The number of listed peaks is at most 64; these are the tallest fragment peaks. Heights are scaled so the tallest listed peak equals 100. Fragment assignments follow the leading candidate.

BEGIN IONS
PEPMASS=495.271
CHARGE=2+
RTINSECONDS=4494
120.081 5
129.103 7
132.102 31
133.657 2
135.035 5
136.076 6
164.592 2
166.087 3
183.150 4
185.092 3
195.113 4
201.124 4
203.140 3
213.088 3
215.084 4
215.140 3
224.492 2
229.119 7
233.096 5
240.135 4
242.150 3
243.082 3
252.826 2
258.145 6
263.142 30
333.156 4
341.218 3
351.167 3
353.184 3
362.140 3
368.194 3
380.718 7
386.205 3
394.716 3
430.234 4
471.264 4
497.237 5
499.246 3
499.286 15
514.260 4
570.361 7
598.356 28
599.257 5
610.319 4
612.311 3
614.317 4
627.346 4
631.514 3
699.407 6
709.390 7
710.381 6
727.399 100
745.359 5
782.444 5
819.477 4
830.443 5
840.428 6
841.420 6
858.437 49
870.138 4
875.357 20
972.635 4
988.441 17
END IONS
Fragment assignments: 132.102 y1 +L, 263.142 y2 +M, 258.145 b2 +KE, 386.205 b3 +Q, 499.286 b4 +I, 598.356 b5 +V, 727.399 b6 +E, 858.437 b7 +M, 240.135 b2-H2O, 368.194 b3-H2O, 709.390 b6-H2O, 840.428 b7-H2O, 841.420 b7-NH3, 570.361 a5, 699.407 a6, 830.443 a7, 201.124 internal VE-CO, 229.119 internal VE, 242.150 internal QI, 341.218 internal QIV
Matches:
#1 KEQIVEML (prob. 0.98)
Mods: none | Chemical formula: C43H76N10O14S | Calculated mass: 988.5263 Da | Share of listed intensity explained: 62% | Backbone bonds with an ion: 6 of 7 | Species: Homo sapiens | Precursor neutral mass: 988.527 Da | Residues the ladder does not order: K1-E2

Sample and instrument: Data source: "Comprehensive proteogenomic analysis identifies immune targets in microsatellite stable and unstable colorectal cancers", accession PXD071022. The specimen is from Homo sapiens. Conditions of this sample: material: primary tumor tissue (large intestine); clinical group: colorectal adenocarcinoma; extract: HLA class I peptides (W6/32 immunoprecipitation). There was no protease digestion in this experiment. The instrument was Orbitrap Ascend.